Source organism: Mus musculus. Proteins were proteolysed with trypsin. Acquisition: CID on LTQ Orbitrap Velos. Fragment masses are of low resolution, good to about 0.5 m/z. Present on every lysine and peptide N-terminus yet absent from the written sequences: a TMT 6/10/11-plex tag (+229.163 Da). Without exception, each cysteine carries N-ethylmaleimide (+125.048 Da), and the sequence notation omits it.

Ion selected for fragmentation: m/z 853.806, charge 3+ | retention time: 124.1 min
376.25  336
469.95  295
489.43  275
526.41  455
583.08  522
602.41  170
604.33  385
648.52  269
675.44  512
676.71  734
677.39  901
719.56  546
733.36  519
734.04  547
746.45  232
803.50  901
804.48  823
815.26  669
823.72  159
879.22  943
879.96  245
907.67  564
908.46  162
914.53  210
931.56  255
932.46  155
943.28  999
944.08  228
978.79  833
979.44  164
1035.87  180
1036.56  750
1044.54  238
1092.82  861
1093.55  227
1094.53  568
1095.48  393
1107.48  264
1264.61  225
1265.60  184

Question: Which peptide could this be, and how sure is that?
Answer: IDLDHDLIMGIYQGAADLK [near certain]

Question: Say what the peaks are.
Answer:
943.28	b_15++
879.22	b_13++
803.50	y_6
1092.82	b_18++
978.79	b_16++
676.71	b_10++
815.26	b_12++
1094.53	y_8
907.67	b_14++
583.08	b_8++
733.36	b_11++
675.44	y_4
526.41	b_7++
1095.48	y_8 isotope
604.33	y_3 or y_9++
376.25	y_1
469.95	b_6++
489.43	y_2
648.52	b_9++
931.56	y_7
746.45	y_5
1264.61	y_10
914.53	y_7-NH3
1265.60	y_10 isotope
1035.87	b_17++
932.46	y_7 isotope